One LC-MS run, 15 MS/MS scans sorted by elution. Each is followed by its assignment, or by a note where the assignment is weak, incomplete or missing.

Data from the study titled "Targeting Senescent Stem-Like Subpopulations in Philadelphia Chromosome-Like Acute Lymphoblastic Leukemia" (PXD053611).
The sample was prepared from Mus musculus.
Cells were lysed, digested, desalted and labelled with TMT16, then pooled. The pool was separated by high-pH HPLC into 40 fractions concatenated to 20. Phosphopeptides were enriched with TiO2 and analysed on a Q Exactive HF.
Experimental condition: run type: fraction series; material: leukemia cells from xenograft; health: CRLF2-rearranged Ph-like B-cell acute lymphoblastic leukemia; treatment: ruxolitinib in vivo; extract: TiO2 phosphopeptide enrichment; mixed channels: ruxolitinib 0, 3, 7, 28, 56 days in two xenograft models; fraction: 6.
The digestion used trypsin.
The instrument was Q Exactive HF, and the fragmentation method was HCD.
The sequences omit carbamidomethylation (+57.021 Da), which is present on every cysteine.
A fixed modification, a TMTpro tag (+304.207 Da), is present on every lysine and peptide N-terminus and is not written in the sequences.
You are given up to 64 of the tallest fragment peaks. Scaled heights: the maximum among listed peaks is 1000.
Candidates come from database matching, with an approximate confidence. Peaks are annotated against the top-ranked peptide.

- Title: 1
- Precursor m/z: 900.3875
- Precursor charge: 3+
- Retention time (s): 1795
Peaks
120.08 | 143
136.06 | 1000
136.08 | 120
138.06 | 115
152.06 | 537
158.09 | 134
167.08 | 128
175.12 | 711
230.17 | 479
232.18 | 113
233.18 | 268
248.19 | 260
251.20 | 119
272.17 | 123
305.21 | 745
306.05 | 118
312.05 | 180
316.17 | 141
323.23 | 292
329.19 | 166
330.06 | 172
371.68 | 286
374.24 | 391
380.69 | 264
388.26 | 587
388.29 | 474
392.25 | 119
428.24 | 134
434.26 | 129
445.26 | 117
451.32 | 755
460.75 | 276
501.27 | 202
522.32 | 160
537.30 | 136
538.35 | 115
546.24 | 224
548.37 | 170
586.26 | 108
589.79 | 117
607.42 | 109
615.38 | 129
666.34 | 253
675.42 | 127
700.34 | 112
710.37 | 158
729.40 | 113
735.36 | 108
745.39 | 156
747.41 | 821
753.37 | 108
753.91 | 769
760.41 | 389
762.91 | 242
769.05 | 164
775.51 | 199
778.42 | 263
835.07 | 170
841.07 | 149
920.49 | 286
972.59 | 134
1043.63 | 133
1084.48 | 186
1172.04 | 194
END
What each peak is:
120.08: immonium F
158.09: y1-NH3
175.12: y1
305.21: intact tag
316.17: y6 2+
323.23: b3 2+
371.68: y7-H2O 2+
380.69: y7 2+
428.24: y4-NH3
445.26: y4
460.75: b5 2+
546.24: y10 2+
589.79: b7 2+
920.49: b5
Assignment: RIACDEEFS[Phospho]DSEDEGEGGRR isolated at M+1 0.80; or RIACDEEFSDS[Phospho]EDEGEGGRR isolated at M+1 0.05

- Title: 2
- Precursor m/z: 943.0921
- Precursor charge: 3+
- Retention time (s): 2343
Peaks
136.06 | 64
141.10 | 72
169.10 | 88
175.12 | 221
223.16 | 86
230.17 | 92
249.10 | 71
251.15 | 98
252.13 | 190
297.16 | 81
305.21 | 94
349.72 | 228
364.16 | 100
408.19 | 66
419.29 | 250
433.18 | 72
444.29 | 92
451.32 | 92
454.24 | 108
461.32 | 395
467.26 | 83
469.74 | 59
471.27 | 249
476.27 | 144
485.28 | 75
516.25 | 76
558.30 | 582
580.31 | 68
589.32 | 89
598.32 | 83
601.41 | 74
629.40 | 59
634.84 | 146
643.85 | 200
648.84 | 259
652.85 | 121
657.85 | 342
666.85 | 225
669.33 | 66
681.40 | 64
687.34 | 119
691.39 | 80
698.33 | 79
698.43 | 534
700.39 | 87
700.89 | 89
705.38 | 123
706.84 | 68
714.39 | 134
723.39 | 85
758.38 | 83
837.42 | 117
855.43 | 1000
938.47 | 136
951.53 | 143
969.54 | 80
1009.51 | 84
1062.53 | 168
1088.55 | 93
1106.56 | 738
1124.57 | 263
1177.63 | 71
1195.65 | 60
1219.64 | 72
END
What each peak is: none
Assignment: not identified

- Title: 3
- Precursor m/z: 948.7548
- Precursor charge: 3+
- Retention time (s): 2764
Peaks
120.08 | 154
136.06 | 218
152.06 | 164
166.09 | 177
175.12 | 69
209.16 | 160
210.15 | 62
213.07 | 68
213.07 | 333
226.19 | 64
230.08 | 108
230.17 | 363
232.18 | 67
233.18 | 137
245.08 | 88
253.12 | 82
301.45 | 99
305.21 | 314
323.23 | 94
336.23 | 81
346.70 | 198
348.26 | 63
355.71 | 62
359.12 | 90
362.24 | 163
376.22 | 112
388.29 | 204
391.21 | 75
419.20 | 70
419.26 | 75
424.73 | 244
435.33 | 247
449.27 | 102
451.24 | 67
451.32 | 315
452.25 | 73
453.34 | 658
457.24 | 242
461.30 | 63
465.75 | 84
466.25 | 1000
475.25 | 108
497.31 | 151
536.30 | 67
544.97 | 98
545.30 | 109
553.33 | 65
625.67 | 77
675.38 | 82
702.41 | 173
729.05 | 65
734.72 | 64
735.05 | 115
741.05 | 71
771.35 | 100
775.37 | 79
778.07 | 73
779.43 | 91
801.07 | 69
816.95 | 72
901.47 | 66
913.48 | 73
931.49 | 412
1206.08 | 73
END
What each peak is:
120.08: immonium F
166.09: y1
253.12: y2
305.21: intact tag
346.70: b4 2+
362.24: b1
424.73: b6-H3PO4 2+
449.27: b2
475.25: b7-H3PO4 2+
536.30: b3
675.38: b4-NH3
779.43: b5
Assignment: GSSRSS[Phospho]TPKGDM[Oxidation]S[Phospho]AVNDESF isolated at M+1 0.50; or GSSRSS[Phospho]T[Phospho]PKGDM[Oxidation]SAVNDESF isolated at M+1 0.15; or GSSRSST[Phospho]PKGDM[Oxidation]S[Phospho]AVNDESF isolated at M+1 0.10; or GSSRSS[Phospho]TPKGDM[Oxidation]SAVNDES[Phospho]F isolated at M+1 0.05

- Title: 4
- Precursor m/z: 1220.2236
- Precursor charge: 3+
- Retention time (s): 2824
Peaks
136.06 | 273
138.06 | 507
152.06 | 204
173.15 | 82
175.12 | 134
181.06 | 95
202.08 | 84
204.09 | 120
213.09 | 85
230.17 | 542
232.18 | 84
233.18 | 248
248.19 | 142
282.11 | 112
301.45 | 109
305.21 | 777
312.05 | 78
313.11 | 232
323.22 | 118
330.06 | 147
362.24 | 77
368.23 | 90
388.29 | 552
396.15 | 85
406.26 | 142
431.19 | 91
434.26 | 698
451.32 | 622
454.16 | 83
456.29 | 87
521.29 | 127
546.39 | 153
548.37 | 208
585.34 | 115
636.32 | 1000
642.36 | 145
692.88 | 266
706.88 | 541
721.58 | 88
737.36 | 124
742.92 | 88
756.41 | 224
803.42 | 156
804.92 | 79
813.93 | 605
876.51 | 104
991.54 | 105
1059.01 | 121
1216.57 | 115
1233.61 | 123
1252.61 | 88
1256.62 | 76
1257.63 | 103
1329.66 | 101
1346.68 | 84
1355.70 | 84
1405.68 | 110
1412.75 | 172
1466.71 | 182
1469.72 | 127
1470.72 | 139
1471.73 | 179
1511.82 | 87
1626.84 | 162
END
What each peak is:
202.08: y2-H2O
305.21: intact tag
406.26: a1
431.19: y4-H2O
434.26: b1
521.29: b2
585.34: b5 2+
636.32: b3
642.36: b6 2+
706.88: b7 2+
737.36: b4
756.41: b8 2+
804.92: b9-H2O 2+
813.93: b9 2+
1412.75: b7
1511.82: b8
1626.84: b9
Assignment: ESDTKNEVN[Deamidated]GT[Phospho]S[Phospho]EDIKSEGDTQSN isolated at M+1 0.80

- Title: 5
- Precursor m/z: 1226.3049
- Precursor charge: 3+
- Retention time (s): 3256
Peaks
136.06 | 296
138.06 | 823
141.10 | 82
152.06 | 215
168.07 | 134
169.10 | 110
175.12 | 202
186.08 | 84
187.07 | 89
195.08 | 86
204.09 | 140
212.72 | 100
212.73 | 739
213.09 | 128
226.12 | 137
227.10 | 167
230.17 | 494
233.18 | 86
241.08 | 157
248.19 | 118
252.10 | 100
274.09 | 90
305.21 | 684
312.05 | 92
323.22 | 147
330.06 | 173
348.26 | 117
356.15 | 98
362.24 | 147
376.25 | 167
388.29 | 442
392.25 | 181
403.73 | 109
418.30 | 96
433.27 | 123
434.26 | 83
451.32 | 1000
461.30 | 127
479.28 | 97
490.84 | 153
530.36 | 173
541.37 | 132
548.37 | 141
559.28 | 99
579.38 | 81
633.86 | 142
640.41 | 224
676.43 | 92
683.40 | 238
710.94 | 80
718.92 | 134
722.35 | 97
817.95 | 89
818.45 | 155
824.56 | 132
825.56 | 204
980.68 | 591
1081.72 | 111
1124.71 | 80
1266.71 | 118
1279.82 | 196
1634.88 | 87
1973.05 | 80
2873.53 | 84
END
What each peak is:
305.21: intact tag
356.15: int EPE
392.25: b1
451.32: y1
479.28: b2
490.84: y3 2+
541.37: y4 2+
633.86: b6 2+
640.41: y6 2+
683.40: b7 2+
718.92: b8 2+
817.95: b10-H3PO4 2+
818.45: b10-H3PO4 2+ M+1
980.68: y3
1081.72: y4
1266.71: b6
1279.82: y6
1634.88: b10-H3PO4
Assignment: SSPKEEVAS[Phospho]EPEEAAS[Phospho]PTTPKK isolated at M+1 0.90

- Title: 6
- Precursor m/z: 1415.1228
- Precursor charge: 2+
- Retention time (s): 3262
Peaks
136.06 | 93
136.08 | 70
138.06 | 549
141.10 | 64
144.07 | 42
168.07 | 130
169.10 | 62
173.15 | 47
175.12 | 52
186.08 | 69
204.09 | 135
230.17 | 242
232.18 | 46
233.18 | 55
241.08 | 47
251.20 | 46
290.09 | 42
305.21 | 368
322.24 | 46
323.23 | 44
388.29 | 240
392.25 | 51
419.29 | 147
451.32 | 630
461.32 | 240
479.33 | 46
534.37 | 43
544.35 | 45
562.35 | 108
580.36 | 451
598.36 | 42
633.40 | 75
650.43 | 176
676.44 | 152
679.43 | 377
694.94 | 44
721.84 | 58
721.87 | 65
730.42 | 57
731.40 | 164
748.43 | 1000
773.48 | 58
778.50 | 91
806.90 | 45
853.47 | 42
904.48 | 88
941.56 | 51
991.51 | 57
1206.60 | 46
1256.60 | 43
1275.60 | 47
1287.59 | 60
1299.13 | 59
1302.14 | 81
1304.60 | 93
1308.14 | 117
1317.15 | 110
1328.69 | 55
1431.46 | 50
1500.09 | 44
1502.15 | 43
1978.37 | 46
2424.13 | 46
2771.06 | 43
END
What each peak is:
136.08: immonium Y
305.21: intact tag
451.32: y1
461.32: b1
534.37: a2
544.35: b2-H2O
562.35: y2-H2O
580.36: y2
633.40: b3
679.43: y3
730.42: b4-H2O
731.40: b4-NH3
748.43: b4
778.50: y4
904.48: b6-H3PO4
941.56: y5
991.51: b7-H3PO4
1328.69: y8
Assignment: RTADSS[Phospho]SS[Phospho]EDEEEYVVEK isolated at M+1 0.45; or RTADSSS[Phospho]S[Phospho]EDEEEYVVEK isolated at M+1 0.25; or RTADS[Phospho]SSS[Phospho]EDEEEYVVEK isolated at M+1 0.20

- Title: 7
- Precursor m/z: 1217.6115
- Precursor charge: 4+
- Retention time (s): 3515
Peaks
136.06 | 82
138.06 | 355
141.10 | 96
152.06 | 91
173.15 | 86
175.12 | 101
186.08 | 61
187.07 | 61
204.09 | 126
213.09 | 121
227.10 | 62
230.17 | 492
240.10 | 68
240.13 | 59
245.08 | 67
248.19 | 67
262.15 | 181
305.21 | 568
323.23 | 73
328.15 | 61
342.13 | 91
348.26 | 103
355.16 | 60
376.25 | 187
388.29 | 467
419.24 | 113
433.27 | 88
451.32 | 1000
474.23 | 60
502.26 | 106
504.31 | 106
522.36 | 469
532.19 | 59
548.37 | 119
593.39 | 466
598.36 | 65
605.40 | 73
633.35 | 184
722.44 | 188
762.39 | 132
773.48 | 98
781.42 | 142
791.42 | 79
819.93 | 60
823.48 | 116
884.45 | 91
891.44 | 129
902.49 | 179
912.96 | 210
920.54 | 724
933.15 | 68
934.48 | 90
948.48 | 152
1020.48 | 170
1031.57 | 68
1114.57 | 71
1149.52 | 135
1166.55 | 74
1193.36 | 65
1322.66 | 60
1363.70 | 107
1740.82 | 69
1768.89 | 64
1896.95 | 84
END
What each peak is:
187.07: int GE
213.09: int PD
227.10: int EP
305.21: intact tag
328.15: int EPT
348.26: a1
355.16: int QEP
376.25: b1
433.27: b2
451.32: y1
504.31: b3
522.36: y2
593.39: y3
633.35: b4
722.44: y4
762.39: b5
791.42: b9 2+
819.93: b10 2+
823.48: y5
884.45: b11 2+
891.44: b6
902.49: int PGEEGK
912.96: b12 2+
920.54: y6
933.15: b19 3+
948.48: b13 2+
1020.48: b7
1031.57: y7-H2O
1149.52: b8
1363.70: y10
Assignment: AGAEEEEEKGEGAPGEEGKPDVQS[Phospho]VGEQEPTEAAK isolated at M+2 0.98

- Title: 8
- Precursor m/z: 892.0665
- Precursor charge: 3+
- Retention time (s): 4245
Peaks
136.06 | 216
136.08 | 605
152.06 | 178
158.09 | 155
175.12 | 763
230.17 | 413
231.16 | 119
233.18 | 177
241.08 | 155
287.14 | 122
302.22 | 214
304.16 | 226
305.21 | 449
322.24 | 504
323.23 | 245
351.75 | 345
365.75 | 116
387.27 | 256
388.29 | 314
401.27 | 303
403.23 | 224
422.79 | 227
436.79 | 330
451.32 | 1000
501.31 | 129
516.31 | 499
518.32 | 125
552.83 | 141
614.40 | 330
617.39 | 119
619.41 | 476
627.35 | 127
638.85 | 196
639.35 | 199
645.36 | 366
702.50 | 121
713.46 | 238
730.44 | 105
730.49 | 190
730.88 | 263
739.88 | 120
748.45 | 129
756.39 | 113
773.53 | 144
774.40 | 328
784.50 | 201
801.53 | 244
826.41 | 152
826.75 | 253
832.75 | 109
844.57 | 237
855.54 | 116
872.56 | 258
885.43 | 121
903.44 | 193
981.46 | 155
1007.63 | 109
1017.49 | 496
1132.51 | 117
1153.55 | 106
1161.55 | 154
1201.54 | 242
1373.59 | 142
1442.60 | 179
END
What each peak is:
136.08: immonium Y
158.09: y1-NH3
175.12: y1
231.16: b1 2+
287.14: y2-NH3
304.16: y2
305.21: intact tag
365.75: b4 2+
401.27: b5 2+
403.23: y3
436.79: b6 2+
501.31: b2-NH3
516.31: y4
518.32: b7 2+
552.83: b8-H3PO4 2+
614.40: b3-NH3
627.35: y5-H2O
638.85: b10-H3PO4 2+
639.35: b10-H3PO4 2+ M+1
645.36: y5
702.50: a4
713.46: b4-NH3
730.49: b4
756.39: y6-H2O
773.53: a5
774.40: y6
784.50: b5-NH3
801.53: b5
844.57: a6
855.54: b6-NH3
872.56: b6
885.43: y7-H2O
903.44: y7
1017.49: y8
1132.51: y9
1201.54: y10-H3PO4
1373.59: y12-H3PO4
Assignment: RGLVAAYS[Phospho]GDS[Phospho]DNEEELVER isolated at M+1 0.99

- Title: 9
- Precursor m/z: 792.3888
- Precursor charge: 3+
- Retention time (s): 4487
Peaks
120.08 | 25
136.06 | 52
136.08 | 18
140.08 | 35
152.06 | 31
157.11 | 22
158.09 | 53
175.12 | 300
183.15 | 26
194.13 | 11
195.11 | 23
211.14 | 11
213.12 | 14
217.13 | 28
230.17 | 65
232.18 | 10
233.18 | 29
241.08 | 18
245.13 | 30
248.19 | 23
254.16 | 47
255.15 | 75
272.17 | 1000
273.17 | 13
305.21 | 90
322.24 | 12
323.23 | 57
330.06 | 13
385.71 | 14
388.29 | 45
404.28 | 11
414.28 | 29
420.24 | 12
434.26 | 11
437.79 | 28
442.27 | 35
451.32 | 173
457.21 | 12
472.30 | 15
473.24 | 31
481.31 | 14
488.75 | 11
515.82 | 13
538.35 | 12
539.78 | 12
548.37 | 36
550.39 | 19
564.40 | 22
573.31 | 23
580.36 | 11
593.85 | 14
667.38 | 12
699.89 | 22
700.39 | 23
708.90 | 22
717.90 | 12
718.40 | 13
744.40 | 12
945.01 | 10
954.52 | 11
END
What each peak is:
120.08: immonium F
157.11: y1-H2O
158.09: y1-NH3
175.12: y1
217.13: int PF-CO
245.13: int PF
254.16: y2-H2O
255.15: y2-NH3
272.17: y2
305.21: intact tag
414.28: a1
437.79: b2 2+
442.27: b1
472.30: b3-H2O 2+
473.24: int PFID
481.31: b3 2+
515.82: b4-H3PO4 2+
744.40: y6
Assignment: HKSS[Phospho]SSFT[Phospho]PFIDPR isolated at M+1 0.15; or HKS[Phospho]SSSFT[Phospho]PFIDPR isolated at M+1 0.15; or HKSS[Phospho]SS[Phospho]FTPFIDPR isolated at M+1 0.05

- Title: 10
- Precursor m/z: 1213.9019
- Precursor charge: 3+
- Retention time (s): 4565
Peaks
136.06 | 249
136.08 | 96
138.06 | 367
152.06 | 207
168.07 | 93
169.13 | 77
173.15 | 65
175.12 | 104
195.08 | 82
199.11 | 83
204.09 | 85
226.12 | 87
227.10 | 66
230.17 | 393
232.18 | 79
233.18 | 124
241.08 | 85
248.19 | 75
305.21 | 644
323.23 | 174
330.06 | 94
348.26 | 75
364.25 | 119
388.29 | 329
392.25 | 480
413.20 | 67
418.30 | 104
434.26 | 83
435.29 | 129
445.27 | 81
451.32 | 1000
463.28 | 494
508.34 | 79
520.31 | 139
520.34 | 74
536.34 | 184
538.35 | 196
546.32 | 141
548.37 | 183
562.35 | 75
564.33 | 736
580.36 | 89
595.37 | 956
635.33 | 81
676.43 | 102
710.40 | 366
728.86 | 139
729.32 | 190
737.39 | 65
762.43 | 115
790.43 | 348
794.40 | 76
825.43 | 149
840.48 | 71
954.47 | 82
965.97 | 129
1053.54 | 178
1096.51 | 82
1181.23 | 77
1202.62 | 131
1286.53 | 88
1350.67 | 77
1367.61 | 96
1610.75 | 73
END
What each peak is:
199.11: int TP
227.10: int PE
305.21: intact tag
364.25: a1
392.25: b1
413.20: int PVTD
435.29: a2
445.27: b2-H2O
451.32: y1
463.28: b2
520.34: y2-H2O
536.34: a3
538.35: y2
546.32: b3-H2O
564.33: b3
595.37: y3
710.40: y4
762.43: a5
790.43: b5
794.40: b12 2+
825.43: y5
954.47: y6
965.97: b15 2+
1053.54: y7
1202.62: b9
1350.67: y10-H3PO4
1610.75: y12-H3PO4
Assignment: SATPEPVTDNRDVEDMELS[Phospho]DVEDDGSK isolated at M+1 0.90

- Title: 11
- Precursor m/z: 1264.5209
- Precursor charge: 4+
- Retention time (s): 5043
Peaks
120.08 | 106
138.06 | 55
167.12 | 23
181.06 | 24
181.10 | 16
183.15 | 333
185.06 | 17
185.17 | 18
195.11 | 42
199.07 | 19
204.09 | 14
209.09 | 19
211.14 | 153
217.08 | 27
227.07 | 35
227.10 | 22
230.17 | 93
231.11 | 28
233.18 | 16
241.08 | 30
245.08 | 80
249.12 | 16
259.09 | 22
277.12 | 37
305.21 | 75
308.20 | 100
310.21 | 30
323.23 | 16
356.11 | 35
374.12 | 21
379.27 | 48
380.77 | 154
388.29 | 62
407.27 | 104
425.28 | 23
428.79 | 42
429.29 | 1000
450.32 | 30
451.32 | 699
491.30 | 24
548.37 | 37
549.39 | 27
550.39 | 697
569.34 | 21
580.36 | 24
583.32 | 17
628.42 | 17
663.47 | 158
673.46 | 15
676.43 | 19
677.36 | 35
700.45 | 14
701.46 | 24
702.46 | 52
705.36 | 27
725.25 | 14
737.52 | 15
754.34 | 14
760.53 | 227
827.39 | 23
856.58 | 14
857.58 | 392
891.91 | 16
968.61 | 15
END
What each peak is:
120.08: immonium F
167.12: int PP-CO
183.15: int PI-CO
195.11: int PP
209.09: int EP-H2O
211.14: int PI
217.08: int ED-CO
227.07: int ED-H2O
227.10: int EP
241.08: int EE-H2O
245.08: int ED
249.12: int EF-CO
259.09: int EE
277.12: int EF
305.21: intact tag
308.20: int PPI
310.21: int PIV
356.11: int EDE-H2O
374.12: int EDE
380.77: y4 2+
407.27: int PPIV
429.29: y5 2+
451.32: y1
491.30: b3 2+
550.39: y2
583.32: b5-H3PO4 2+
663.47: y3
705.36: b7-H3PO4 2+
737.52: b1
754.34: b7 2+
760.53: y4
827.39: b9-H3PO4 2+
857.58: y5
891.91: b10-H3PO4 2+
968.61: y6-H2O
Assignment: KEDS[Phospho]DEDEDEEDEDDSDEDEDDEEEDEFEPPIVK isolated at M+2 0.90

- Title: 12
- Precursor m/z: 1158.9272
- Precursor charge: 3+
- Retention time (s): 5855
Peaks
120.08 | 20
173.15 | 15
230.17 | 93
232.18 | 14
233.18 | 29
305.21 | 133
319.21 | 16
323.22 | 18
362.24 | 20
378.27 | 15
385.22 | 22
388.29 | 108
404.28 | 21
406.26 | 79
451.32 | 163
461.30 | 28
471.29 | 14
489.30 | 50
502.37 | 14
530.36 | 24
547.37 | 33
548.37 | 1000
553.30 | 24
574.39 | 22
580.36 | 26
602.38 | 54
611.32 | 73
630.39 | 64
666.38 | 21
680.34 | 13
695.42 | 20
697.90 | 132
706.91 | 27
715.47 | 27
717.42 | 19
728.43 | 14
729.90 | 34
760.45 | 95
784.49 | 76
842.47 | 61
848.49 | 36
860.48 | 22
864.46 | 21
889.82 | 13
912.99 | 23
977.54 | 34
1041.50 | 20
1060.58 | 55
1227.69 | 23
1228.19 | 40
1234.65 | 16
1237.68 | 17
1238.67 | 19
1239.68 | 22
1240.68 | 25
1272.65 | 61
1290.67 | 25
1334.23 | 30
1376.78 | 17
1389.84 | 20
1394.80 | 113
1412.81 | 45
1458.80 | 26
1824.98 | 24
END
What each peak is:
120.08: immonium F
305.21: intact tag
378.27: a1
385.22: int RLD
406.26: b1
451.32: y1
489.30: b2-CH4SO
530.36: y2-H2O
548.37: y2
553.30: b2
602.38: b3-CH4SO
611.32: int PERLD
666.38: b3
695.42: y8-H3PO4 2+
715.47: b4-CH4SO
729.90: b10-H3PO4 2+
760.45: y4
848.49: b5-H3PO4
1389.84: y8-H3PO4
1458.80: b10-H3PO4
Assignment: TM[Oxidation]IIS[Phospho]PERLDPFADGGKT[Phospho]PDPK isolated at M+1 0.90

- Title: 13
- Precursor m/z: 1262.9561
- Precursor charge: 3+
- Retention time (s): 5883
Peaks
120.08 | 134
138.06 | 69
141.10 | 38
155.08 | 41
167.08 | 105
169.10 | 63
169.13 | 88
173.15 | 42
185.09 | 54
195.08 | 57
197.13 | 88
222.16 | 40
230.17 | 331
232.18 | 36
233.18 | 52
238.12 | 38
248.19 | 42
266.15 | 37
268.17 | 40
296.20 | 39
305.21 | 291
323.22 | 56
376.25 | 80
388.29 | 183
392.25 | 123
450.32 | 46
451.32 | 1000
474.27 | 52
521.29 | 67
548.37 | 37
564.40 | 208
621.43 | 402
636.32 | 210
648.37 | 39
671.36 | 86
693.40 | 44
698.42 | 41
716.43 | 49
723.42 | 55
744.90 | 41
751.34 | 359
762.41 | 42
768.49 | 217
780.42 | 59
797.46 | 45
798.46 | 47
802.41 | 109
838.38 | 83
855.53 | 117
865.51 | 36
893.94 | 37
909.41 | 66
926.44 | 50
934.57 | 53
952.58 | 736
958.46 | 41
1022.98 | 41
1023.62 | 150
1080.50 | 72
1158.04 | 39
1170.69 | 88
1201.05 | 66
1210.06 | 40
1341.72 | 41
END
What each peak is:
120.08: immonium F
141.10: int AP-CO
167.08: int PS-H2O
169.10: int AP
185.09: int PS
305.21: intact tag
392.25: b1
451.32: y1
521.29: b2
564.40: y2
621.43: y3
636.32: b3
671.36: b7 2+
744.90: b8 2+
751.34: b4
768.49: y4
802.41: b9 2+
838.38: b5
855.53: y5
893.94: b11-H3PO4 2+
909.41: b6
934.57: y6-H2O
952.58: y6
958.46: b12-H3PO4 2+
1022.98: b13-H3PO4 2+
1023.62: y7
1080.50: b14-H3PO4 2+
1170.69: y8
1210.06: b17-H3PO4 2+
1341.72: b7
Assignment: SEDDSAKFDS[Phospho]NEEDTASVFAPSFGLK isolated at M+1 0.99

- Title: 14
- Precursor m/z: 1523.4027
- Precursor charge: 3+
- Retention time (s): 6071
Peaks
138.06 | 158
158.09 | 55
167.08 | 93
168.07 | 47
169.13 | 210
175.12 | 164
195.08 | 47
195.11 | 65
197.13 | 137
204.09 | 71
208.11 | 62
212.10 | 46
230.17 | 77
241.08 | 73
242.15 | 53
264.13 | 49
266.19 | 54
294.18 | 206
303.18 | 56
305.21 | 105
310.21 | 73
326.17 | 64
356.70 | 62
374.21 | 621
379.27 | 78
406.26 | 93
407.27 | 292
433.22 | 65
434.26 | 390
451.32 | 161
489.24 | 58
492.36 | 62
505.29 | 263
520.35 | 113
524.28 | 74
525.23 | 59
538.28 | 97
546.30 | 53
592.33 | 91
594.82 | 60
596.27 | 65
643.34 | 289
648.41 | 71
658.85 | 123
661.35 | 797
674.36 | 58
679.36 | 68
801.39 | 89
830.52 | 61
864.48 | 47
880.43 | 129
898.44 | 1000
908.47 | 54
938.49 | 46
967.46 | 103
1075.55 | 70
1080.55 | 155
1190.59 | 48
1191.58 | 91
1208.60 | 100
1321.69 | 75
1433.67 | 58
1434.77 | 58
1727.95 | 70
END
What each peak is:
158.09: y1-NH3
169.13: int PV-CO
175.12: y1
195.11: int PP
197.13: int PV
212.10: int PN
242.15: int IQ
294.18: int PPV
303.18: y3
305.21: intact tag
310.21: int PVL
326.17: int EPV
374.21: y4
406.26: a1
407.27: int PPVL
433.22: int PPTH
434.26: b1
489.24: y5
505.29: b2
520.35: int PPVLI
525.23: int PPNTD
546.30: int PPTHI
592.33: b3
596.27: b8 2+
648.41: int PPVLIQ
661.35: b4-H3PO4
674.36: int PPTHIQ
801.39: y8
864.48: y17-H3PO4 2+
880.43: y9-H2O
898.44: y9
967.46: y10-H3PO4
1080.55: y11-H3PO4
1208.60: y12-H3PO4
1321.69: y13-H3PO4
1434.77: y14-H3PO4
1727.95: y17-H3PO4
Assignment: EASS[Phospho]PPTHIQLQEEMEPVEGPAPPVLIQLS[Phospho]PPNTDAGAR isolated at M+1 0.85

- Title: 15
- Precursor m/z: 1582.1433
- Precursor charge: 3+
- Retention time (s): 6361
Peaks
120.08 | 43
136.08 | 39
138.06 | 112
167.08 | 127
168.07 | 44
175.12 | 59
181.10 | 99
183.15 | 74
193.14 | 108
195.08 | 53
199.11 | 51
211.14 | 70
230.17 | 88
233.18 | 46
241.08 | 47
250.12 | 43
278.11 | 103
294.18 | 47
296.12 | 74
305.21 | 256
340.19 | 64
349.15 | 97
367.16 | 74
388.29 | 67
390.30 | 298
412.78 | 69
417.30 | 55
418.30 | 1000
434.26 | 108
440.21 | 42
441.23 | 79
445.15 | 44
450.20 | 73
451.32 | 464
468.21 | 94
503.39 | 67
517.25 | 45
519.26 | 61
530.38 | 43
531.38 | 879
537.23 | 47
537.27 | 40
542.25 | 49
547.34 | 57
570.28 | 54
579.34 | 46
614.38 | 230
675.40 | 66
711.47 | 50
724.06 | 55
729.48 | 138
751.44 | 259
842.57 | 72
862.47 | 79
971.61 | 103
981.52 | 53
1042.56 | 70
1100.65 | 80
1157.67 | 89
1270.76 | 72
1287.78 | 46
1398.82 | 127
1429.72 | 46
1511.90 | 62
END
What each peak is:
136.08: immonium Y
181.10: int PT-H2O
183.15: int IP-CO
199.11: int PT
211.14: int IP
250.12: int NY-CO
278.11: int NY
305.21: intact tag
340.19: int PLE
390.30: a1
418.30: b1
441.23: int PTLE
451.32: y1
503.39: a2
519.26: int LNYQ
531.38: b2
542.25: int PLESD
570.28: int PTLEE
614.38: y2
711.47: b4-H2O
729.48: b4
751.44: y3
842.57: b5
862.47: y4-NH3
971.61: b6
1042.56: y5
1100.65: b7
1157.67: b8
1270.76: b9
1398.82: b10
1429.72: y8
1511.90: b11
Assignment: IIPTLEEGLQLPS[Phospho]PTATSQLPLESDAVECLNYQHYK isolated at M+1 0.45; or IIPTLEEGLQLPSPTATSQLPLES[Phospho]DAVECLNYQHYK isolated at M+1 0.15; or IIPTLEEGLQLPSPTATS[Phospho]QLPLESDAVECLNYQHYK isolated at M+1 0.10; or IIPTLEEGLQLPSPT[Phospho]ATSQLPLESDAVECLNYQHYK isolated at M+1 0.05